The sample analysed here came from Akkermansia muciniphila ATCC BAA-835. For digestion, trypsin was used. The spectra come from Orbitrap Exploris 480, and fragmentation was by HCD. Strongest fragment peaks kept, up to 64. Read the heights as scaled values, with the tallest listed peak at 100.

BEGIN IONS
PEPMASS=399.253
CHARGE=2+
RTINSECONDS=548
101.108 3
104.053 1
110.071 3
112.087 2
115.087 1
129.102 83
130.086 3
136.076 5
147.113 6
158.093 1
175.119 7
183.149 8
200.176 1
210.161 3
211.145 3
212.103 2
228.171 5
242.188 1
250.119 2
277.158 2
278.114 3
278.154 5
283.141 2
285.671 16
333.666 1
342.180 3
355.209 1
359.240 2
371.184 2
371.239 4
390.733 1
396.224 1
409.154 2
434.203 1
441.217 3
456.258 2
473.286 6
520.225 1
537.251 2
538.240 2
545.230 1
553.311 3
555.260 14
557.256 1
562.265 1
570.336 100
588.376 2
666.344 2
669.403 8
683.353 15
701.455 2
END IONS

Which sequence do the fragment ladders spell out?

The precursor is at m/z 399.253, its charge is 2+, and its neutral mass is 796.491 Da.

The y ions, taken from the C-terminus, build up from water plus a proton (19.018):
y1 175.119: +156.101 = R
y3 359.240: +184.121 = tentatively A + L/I, order unknown
y4 473.286: +114.046 = N
y5 570.336: +97.050 = P
y6 669.403: +99.067 = V
Final y -> MH+: 128.10 = K

The steps fix KVPN(184.121 Da)R, where a mass stands for residues that they leave open.

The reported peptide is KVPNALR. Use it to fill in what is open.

- AL: calculated 184.121, observed 184.121
The peptide's calculated mass is 796.492 Da.

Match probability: 0.99
Fragment matches: a1 at 101.11; immonium R-NH3 at 112.09; y1-NH3 at 158.09; y1 at 175.12; a2 at 200.18; b2-H2O at 210.16; b2-NH3 at 211.15; int. PN at 212.10; b2 at 228.17; y5-NH3++ at 277.16; int. PNA at 283.14; y5++ at 285.67; y3 at 359.24; int. PNAL at 396.22; y4-NH3 at 456.26; y4 at 473.29; y5-NH3 at 553.31; y5 at 570.34; y6 at 669.40